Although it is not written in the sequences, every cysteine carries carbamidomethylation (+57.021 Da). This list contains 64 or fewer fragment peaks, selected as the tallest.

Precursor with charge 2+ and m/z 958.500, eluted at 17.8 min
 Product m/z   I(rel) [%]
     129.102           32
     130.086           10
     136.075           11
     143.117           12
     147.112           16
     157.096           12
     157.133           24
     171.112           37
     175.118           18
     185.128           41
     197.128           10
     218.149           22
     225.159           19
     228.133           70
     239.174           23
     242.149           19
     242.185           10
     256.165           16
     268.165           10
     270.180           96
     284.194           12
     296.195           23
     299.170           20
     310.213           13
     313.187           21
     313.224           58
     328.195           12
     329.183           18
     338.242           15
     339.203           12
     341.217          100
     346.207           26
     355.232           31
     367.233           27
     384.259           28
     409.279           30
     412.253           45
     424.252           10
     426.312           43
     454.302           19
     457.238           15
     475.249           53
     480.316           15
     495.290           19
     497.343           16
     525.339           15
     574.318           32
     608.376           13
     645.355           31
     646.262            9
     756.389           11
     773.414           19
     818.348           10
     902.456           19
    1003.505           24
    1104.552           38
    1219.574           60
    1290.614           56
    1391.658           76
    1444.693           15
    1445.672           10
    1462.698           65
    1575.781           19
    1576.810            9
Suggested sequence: LGVALATADTTEQAVEQAK
Confidence: almost certain, 99%
Close rivals: none in contention
Mods: none
Elemental formula: C81H138N22O31
Share of listed intensity explained: 74%
Cleavages seen: 17 of 18
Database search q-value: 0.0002
Measured neutral mass: 1914.985 Da
Matched peaks:
129.102  y1-H2O
130.086  y1-NH3
143.117  a2
147.112  y1
157.096  int. GV
157.133  int. AL-CO
171.112  b2
185.128  int. AL
218.149  y2
228.133  int. GVA
242.185  a3
256.165  int. ALA
270.180  b3
284.194  int. VAL
299.170  int. QAV
313.224  a4
328.195  y3-H2O
329.183  y3-NH3
341.217  b4
346.207  y3
355.232  int. VALA
454.302  b5
457.238  y4-H2O
475.249  y4
497.343  a6
525.339  b6
574.318  y5
608.376  b7-H2O
645.355  y6
756.389  y7-NH3
773.414  y7
902.456  y8
1003.505  y9
1104.552  y10
1219.574  y11
1290.614  y12
1391.658  y13
1444.693  y14-H2O
1445.672  y14-NH3
1462.698  y14
1575.781  y15

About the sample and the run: Cleaved with trypsin. Mass spectrometer Q Exactive HF, fragmentation HCD.